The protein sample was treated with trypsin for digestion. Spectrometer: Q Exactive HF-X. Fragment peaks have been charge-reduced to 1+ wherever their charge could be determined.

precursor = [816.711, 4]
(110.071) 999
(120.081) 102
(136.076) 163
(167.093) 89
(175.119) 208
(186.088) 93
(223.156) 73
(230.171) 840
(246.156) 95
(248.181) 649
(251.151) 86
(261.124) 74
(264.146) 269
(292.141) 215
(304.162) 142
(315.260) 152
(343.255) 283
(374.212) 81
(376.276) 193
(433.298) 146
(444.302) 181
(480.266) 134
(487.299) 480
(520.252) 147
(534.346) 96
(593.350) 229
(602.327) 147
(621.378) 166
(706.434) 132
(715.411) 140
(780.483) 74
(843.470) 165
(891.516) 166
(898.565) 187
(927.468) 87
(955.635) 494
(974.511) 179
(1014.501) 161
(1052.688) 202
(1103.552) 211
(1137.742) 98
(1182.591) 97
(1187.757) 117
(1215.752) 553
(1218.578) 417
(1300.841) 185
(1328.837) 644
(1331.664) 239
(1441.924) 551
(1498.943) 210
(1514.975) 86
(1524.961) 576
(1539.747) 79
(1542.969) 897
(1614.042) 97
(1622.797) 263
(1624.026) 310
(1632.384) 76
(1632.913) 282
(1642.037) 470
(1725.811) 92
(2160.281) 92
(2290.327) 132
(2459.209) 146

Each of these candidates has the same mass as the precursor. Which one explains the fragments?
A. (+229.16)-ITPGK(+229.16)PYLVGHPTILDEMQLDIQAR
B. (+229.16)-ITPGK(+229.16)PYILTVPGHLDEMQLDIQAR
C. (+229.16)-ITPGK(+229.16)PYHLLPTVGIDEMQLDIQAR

B
Matching the b and y ions to the spectrum gives 18 for A, 23 for B and 17 for C.

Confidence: secure
Peak labels:
m/z 110.071: immonium H
m/z 136.076: immonium Y
m/z 175.119: y1
m/z 223.156: internal HL-CO
m/z 230.171: whole tag
m/z 246.156: y2
m/z 251.151: internal HL
m/z 261.124: internal PY
m/z 292.141: internal PGH
m/z 315.260: a1
m/z 343.255: b1
m/z 374.212: y3
m/z 444.302: b2
m/z 487.299: y4
m/z 520.252: internal PGHLD
m/z 602.327: y5
m/z 715.411: y6
m/z 843.470: y7
m/z 898.565: b13++
m/z 955.635: b5
m/z 974.511: y8
m/z 1052.688: b6
m/z 1103.552: y9
m/z 1187.757: a7
m/z 1215.752: b7
m/z 1218.578: y10
m/z 1300.841: a8
m/z 1328.837: b8
m/z 1331.664: y11
m/z 1441.924: b9
m/z 1514.975: a10
m/z 1524.961: b10-H2O
m/z 1542.969: b10
m/z 1614.042: a11
m/z 1622.797: y14
m/z 1624.026: b11-H2O
m/z 1642.037: b11
m/z 2290.327: b17